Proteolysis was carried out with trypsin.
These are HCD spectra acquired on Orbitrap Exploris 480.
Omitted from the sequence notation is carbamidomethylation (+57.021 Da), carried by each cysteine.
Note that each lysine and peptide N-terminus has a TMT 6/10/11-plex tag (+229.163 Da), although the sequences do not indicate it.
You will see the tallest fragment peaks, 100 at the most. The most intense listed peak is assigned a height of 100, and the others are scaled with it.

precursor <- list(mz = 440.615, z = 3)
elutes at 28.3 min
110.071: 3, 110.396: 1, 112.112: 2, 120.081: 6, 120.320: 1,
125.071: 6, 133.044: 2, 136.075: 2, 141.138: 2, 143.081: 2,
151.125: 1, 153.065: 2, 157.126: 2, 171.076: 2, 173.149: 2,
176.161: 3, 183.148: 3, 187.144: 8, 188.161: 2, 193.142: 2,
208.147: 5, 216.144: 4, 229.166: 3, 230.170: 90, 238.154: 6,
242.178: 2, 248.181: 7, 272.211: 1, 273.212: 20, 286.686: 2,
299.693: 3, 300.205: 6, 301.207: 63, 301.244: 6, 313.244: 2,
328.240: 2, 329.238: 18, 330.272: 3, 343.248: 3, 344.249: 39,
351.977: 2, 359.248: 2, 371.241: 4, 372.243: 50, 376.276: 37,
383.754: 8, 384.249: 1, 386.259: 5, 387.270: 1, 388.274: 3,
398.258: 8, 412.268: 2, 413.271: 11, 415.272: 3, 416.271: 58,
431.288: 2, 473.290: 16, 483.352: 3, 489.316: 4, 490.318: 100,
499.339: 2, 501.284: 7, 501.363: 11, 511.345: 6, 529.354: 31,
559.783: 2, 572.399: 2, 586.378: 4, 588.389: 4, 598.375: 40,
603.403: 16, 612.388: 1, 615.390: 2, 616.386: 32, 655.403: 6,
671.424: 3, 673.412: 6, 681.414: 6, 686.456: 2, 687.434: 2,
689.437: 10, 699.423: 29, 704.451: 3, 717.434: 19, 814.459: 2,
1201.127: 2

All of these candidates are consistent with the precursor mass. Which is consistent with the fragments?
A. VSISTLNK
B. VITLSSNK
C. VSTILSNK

VSISTLNK, choice A.

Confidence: confident
Peak annotations: 230.170 [whole tag] | 301.244 [a1+] | 329.238 [b1+] | 359.248 [y1-NH3+] | 376.276 [y1+] | 388.274 [a2+] | 398.258 [b2-H2O+] | 416.271 [b2+] | 473.290 [y2-NH3+] | 490.318 [y2+] | 501.363 [a3+] | 511.345 [b3-H2O+] | 529.354 [b3+] | 586.378 [y3-NH3+] | 588.389 [a4+] | 598.375 [b4-H2O+] | 603.403 [y3+] | 616.386 [b4+] | 689.437 [a5+] | 699.423 [b5-H2O+] | 704.451 [y4+] | 717.434 [b5+]